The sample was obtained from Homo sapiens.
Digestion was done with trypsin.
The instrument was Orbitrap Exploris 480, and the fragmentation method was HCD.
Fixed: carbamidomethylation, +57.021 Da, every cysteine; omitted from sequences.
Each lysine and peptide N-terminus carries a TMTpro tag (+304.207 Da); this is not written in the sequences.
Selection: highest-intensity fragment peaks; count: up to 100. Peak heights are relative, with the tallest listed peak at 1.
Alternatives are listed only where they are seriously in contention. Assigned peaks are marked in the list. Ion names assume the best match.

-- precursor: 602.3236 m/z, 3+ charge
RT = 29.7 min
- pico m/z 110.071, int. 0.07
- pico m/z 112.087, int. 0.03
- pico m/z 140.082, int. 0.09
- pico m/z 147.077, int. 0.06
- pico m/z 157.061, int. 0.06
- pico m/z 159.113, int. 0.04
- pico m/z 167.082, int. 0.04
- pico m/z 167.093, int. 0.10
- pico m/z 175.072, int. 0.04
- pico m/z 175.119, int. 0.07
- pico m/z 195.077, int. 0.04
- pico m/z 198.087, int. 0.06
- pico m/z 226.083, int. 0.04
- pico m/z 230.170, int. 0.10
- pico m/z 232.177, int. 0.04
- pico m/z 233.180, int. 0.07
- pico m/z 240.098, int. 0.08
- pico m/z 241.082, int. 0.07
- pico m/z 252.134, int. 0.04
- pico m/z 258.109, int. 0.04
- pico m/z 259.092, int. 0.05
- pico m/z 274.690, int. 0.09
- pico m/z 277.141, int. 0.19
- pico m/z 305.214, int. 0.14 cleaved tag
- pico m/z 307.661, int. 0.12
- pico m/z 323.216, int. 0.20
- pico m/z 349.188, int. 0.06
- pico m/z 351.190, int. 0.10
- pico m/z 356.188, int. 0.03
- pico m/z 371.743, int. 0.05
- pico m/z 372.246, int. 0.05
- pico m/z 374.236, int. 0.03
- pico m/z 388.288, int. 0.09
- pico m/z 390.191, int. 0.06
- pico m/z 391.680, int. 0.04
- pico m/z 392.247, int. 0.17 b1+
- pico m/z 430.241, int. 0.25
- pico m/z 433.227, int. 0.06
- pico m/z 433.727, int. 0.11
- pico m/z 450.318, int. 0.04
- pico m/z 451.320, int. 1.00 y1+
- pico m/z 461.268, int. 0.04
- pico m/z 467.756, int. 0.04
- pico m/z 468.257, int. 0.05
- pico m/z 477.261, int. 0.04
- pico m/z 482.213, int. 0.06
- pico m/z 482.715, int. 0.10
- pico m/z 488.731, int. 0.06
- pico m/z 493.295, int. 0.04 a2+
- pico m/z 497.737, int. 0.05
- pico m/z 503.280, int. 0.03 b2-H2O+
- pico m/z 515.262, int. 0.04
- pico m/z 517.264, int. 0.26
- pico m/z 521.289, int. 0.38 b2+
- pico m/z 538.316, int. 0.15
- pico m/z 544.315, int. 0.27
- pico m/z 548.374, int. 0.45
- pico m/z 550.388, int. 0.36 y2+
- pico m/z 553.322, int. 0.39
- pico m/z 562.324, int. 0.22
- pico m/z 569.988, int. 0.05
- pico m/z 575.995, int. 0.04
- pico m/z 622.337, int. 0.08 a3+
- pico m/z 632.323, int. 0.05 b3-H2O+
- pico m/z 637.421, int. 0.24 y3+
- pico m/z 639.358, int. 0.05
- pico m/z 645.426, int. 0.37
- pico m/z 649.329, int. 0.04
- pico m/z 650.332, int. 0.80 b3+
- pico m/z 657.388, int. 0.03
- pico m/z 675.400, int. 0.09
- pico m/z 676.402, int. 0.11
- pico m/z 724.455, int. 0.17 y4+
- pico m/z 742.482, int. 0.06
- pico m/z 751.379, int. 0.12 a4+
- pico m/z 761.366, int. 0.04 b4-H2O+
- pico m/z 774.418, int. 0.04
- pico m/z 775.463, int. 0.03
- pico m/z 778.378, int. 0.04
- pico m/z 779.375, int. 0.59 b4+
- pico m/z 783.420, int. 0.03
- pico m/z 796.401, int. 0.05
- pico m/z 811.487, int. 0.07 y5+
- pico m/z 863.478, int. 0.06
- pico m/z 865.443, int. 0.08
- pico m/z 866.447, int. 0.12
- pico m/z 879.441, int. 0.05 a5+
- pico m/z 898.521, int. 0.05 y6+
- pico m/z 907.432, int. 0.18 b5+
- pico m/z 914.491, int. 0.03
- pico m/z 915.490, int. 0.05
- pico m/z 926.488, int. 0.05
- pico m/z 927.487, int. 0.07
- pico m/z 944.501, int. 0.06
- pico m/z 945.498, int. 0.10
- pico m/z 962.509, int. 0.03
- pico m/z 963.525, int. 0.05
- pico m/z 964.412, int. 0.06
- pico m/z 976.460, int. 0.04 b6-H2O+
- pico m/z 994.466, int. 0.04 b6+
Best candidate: SEEEQSSSSVK
Confidence: fairly high, 90%
Modifications: only the fixed ones
Elemental formula: C62[13C]14H127N15[15N]4O30
Matched intensity: 40%
Backbone bonds with an ion: 10 of 10
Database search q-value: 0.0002
Residues the ladder does not order: none